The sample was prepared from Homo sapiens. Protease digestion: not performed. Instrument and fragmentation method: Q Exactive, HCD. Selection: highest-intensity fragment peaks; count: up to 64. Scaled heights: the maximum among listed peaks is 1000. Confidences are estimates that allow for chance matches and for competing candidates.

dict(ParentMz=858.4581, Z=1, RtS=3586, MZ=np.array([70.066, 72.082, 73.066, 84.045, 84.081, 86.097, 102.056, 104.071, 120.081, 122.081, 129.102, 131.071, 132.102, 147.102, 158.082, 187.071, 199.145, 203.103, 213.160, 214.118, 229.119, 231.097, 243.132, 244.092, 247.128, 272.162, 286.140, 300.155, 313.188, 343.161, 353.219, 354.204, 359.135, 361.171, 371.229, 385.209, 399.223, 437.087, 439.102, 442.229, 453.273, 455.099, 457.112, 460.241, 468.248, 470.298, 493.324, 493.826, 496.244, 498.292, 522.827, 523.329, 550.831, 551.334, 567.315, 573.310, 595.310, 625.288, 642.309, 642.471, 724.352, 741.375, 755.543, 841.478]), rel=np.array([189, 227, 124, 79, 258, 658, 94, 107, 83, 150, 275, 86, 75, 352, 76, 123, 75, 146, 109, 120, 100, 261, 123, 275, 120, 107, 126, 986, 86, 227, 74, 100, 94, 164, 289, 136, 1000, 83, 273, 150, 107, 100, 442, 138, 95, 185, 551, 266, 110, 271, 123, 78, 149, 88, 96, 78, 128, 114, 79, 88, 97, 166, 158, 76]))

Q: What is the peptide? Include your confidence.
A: GEIVVNEV
Conf.: near certain

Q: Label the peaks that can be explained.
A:
Imm-V	72.08
Imm-E-H2O	84.05
Imm-L/I	86.10
Imm-E	102.06
b2	187.07
y2-H2O	229.12
y2	247.13
a3	272.16
b3	300.16
internal VVN	313.19
y3-H2O	343.16
y3	361.17
a4	371.23
b4	399.22
y4-H2O	442.23
y4	460.24
a5	470.30
b5	498.29
b6-NH3	595.31
b7-NH3	724.35
b7	741.38

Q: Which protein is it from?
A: Myotubularin-related protein 10 (MTMR10, Q9NXD2), residues 41 to 48.

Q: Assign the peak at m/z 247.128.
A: At m/z 247.128 the ion is y2, which denotes the last 2 residues (EV), charge 1+.

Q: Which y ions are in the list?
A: y2, y3 and y4.

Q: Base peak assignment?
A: Identity of m/z 399.223: b4 - the first 4 residues (GEIV), charge 1+.